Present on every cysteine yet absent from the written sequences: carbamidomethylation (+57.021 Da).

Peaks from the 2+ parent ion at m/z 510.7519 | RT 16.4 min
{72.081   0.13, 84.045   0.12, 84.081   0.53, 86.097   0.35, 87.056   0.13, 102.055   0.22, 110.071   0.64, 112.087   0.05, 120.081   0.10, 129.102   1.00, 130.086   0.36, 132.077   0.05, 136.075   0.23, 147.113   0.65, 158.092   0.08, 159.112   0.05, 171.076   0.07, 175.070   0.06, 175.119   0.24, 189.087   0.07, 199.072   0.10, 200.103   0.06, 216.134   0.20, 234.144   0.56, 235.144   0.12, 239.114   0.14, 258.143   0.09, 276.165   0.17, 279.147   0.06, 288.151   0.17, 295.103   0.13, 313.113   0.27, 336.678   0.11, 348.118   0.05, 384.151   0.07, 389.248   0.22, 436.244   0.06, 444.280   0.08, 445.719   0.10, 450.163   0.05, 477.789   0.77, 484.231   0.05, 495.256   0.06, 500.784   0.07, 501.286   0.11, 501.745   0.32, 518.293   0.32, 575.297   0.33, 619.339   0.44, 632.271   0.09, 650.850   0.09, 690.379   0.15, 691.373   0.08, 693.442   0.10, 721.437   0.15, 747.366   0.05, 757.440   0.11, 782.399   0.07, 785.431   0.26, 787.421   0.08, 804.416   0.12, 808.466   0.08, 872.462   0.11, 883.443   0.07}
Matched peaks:
175.119 y1 +R
276.165 y2 +T
389.248 y3 +I
518.293 y4 +E
619.339 y5 +T
690.379 y6 +A
804.416 y7 +N
158.092 y1-NH3
199.072 b2-H2O
313.113 b3-H2O
384.151 b4-H2O
102.055 a1
189.087 a2
501.745 p-H2O^2
84.045 immonium E-H2O
86.097 immonium L/I
87.056 immonium N
112.087 immonium R-NH3
Top hit: ESNATEITR
Probability correct: 99%
Chemical formula: C40H69N13O18 | Share of listed intensity explained: 29% | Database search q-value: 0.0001 | Neutral mass: 1019.489 Da | Residues whose order the peaks leave open: E1-S2
Likely co-fragmented peptide: RLM[Oxidation]SAPLSK (2+, m/z 509.79): y1 147.113, y2 234.144, y4 444.280, b5 575.297, b7 785.431, b8 872.462

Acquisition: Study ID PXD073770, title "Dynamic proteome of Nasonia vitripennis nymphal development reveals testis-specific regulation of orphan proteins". Sample from Nasonia vitripennis. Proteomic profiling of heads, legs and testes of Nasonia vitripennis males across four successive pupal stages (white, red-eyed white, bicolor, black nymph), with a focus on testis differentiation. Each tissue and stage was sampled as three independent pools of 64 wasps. The digesting enzyme was trypsin. Data were collected on Q Exactive HF.